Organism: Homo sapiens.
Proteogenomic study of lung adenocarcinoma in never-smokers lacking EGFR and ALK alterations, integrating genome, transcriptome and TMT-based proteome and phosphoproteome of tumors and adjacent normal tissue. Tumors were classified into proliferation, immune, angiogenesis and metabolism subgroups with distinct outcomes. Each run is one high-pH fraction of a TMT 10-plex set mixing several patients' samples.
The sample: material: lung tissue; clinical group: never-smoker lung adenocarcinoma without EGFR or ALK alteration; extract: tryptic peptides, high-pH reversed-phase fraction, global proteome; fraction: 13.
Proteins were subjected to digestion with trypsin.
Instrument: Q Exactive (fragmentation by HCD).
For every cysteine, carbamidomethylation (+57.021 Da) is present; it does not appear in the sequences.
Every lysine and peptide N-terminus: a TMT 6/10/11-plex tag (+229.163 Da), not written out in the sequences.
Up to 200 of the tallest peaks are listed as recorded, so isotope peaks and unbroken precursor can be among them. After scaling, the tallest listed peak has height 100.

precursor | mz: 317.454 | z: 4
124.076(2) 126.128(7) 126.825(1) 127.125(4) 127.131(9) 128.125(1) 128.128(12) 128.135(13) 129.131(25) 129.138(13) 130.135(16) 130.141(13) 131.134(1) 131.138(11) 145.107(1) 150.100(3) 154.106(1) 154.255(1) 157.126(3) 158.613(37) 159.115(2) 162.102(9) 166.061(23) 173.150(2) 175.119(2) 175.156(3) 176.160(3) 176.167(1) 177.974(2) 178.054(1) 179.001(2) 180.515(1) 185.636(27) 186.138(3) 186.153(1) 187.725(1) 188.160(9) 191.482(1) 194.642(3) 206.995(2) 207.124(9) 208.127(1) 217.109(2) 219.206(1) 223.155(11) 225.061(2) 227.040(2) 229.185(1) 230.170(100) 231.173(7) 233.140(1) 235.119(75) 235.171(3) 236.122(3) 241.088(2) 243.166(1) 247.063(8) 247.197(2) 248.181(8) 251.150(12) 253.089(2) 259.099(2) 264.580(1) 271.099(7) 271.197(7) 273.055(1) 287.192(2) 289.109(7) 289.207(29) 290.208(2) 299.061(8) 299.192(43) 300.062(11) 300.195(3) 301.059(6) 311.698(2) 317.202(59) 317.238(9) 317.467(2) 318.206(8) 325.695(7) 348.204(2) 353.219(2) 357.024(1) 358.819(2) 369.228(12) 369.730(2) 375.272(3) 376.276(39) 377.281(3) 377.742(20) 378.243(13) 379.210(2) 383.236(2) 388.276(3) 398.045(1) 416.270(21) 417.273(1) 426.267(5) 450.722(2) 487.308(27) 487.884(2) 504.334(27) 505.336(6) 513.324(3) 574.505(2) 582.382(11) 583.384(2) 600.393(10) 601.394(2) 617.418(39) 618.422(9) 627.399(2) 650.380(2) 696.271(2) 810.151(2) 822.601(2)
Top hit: SVPHLQK
ID confidence: 0.98
Modified residues: only the fixed ones
Chemical formula: C52[13C]8H101N13[15N]2O14
Calculated mass: 1265.7862 Da
Explained intensity: 50%
Precursor neutral mass: 1265.787 Da
Residues the ladder does not order: S1-V2
Assignments: 126.128 = reporter ion | 127.125 = reporter ion | 127.131 = reporter ion | 128.125 = reporter ion | 128.128 = reporter ion | 128.135 = reporter ion | 129.131 = reporter ion | 129.138 = reporter ion | 130.135 = reporter ion | 130.141 = reporter ion | 131.134 = reporter ion | 131.138 = reporter ion | 230.170 = whole tag | 231.173 = whole tag isotope | 289.207 = a(1) | 290.208 = a(1) isotope | 325.695 = b(4)++ | 348.204 = internal PHL | 369.228 = y(4)-NH3++ | 369.730 = y(4)-NH3++ isotope | 376.276 = y(1) | 377.281 = y(1) isotope | 377.742 = y(4)++ | 378.243 = y(4)++ isotope | 379.210 = internal HLQ | 388.276 = a(2) | 416.270 = b(2) | 417.273 = b(2) isotope | 426.267 = y(5)++ | 487.308 = y(2)-NH3 | 504.334 = y(2) | 505.336 = y(2) isotope | 513.324 = b(3) | 600.393 = y(3)-NH3 | 601.394 = y(3)-NH3 isotope | 617.418 = y(3) | 618.422 = y(3) isotope | 650.380 = b(4)